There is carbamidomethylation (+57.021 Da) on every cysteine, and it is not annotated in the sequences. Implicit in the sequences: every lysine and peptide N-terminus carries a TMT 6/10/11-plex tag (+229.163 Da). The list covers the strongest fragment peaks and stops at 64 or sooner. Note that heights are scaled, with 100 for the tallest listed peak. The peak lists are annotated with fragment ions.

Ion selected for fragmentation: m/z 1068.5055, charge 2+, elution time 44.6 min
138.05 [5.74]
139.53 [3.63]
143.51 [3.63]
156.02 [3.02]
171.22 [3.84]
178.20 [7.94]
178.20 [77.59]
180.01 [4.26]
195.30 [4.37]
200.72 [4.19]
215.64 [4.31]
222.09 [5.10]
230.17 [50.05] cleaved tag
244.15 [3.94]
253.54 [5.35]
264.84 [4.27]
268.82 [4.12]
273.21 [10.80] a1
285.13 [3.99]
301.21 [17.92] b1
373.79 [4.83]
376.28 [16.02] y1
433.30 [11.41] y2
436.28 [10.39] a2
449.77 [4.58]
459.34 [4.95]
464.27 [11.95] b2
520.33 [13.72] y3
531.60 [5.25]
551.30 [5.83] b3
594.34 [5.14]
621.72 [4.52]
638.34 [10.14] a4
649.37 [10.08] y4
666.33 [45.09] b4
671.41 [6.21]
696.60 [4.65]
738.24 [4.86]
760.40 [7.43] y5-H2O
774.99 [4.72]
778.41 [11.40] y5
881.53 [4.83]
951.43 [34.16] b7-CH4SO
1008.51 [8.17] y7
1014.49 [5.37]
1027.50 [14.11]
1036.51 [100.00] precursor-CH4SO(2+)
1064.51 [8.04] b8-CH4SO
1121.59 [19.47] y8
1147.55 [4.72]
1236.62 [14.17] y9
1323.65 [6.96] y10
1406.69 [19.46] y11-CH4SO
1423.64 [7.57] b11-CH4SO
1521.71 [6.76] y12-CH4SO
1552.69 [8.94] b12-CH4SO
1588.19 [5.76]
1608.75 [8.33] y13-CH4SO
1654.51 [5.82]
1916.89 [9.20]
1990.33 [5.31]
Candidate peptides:
- AYSDM(ox)SDLTEEESGK - 0.99
Molecular formula: C83[13C]8H144N18[15N]2O36S
Theoretical neutral mass: 2134.9982 Da
Precursor error: -0.8 ppm
Intensity explained: 65%
Bonds covered: 13 of 14
Protein: Regulator of microtubule dynamics protein 3 (Rmdn3, Q3UJU9)
Precursor neutral mass: 2134.996 Da
Order not fixed by the main ion series: T9-E10

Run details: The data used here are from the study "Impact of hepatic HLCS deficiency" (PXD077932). Material from Mus musculus was analysed. Sample details: run type: fraction series; material: liver; genotype: Hlcs floxed; time: 24 h fasted; tmt mix: eGFP-injected control and iCre-injected Hlcs liver knockout; fraction: 8. The digest was prepared with trypsin. Setup: Orbitrap Fusion Lumos, HCD.